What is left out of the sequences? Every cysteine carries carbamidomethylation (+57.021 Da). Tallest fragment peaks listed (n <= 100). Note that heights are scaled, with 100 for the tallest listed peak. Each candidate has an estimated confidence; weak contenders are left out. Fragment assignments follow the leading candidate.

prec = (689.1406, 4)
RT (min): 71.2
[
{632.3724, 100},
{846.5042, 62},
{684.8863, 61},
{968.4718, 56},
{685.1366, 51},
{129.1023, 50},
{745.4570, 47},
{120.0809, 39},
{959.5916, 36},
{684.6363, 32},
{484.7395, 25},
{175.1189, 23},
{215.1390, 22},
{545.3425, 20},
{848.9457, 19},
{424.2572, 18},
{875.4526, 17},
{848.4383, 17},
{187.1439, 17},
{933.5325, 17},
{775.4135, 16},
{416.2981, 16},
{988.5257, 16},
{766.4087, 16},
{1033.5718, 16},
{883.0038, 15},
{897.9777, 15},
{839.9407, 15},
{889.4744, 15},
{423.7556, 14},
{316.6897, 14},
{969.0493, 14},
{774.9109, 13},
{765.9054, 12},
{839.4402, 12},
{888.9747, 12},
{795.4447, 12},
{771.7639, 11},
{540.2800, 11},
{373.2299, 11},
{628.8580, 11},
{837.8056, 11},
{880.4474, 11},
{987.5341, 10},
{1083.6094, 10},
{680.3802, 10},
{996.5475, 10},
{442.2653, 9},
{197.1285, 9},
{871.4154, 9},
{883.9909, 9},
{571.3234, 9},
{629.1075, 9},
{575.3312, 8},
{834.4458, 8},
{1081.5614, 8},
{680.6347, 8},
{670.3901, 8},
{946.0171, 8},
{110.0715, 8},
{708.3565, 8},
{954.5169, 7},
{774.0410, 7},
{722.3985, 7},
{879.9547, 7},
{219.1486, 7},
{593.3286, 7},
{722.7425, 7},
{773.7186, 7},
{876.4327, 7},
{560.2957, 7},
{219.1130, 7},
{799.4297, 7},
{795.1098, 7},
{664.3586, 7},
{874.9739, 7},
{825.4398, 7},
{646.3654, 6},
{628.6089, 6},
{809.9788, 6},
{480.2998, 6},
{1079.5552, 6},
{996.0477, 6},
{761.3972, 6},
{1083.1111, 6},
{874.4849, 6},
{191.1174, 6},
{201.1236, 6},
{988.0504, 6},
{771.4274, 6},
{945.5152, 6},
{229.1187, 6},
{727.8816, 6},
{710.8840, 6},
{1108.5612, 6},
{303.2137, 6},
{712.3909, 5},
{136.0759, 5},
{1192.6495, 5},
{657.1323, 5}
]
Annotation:
- 175.1189: y1
- 303.2137: y2
- 416.2981: y3
- 545.3425: y4
- 632.3724: y5
- 316.6897: y5(2+)
- 745.4570: y6
- 373.2299: y6(2+)
- 846.5042: y7
- 423.7556: y7(2+)
- 959.5916: y8
- 480.2998: y8(2+)
- 883.0038: y14(2+)
- 933.5325: y15(2+)
- 969.0493: y16(2+)
- 646.3654: y16(3+)
- 1033.5718: y17(2+)
- 1083.1111: y18(2+)
- 722.3985: y18(3+)
- 771.4274: y19(3+)
- 795.1098: y20(3+)
- 837.8056: y21(3+)
- 628.6089: y21(4+)
- 442.2653: b4
- 710.8840: b12(2+)
- 774.9109: b13(2+)
- 848.4383: b14(2+)
- 897.9777: b15(2+)
- 954.5169: b16(2+)
- 874.4849: y14-NH3(2+)
- 424.2572: b4-H2O
- 571.3234: b5-H2O
- 670.3901: b6-H2O
- 799.4297: b7-H2O
- 560.2957: b10-NH3(2+)
- 765.9054: b13-H2O(2+)
- 839.4402: b14-H2O(2+)
- 839.9407: b14-NH3(2+)
- 888.9747: b15-H2O(2+)
- 889.4744: b15-NH3(2+)
- 945.5152: b16-H2O(2+)
- 946.0171: b16-NH3(2+)
- 996.0477: b17-H2O(2+)
- 215.1390: a2
- 684.6363: precursor-H2O(4+)
- 684.8863: precursor-NH3(4+)
- 191.1174: int(AF-CO)
- 201.1236: int(LS)
- 219.1130: int(AF)
- 229.1187: int(VE)
- 120.0809: imm. F
- 628.8580: y21(4+) isotope
- 629.1075: y21(4+) 2nd isotope
- 685.1366: precursor-NH3(4+) isotope
- 766.4087: b13-H2O(2+) isotope
- 771.7639: y19(3+) isotope
- 775.4135: b13(2+) isotope
- 795.4447: y20(3+) isotope
- 848.9457: b14(2+) isotope
- 996.5475: b17-H2O(2+) isotope
- 1083.6094: y18(2+) isotope
Best match: ELKAFVEATFQRQFVLTLSELKR
Reliability: 0.99
Molecular formula: C127H205N33O35 | Error: +2.1 ppm | Intensity explained: 71% | Protein's organism: Homo sapiens | Precursor neutral mass: 2752.533 Da

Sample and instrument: Biological source: Homo sapiens. Proteins were cut into peptides with trypsin. The data were collected using HCD fragmentation.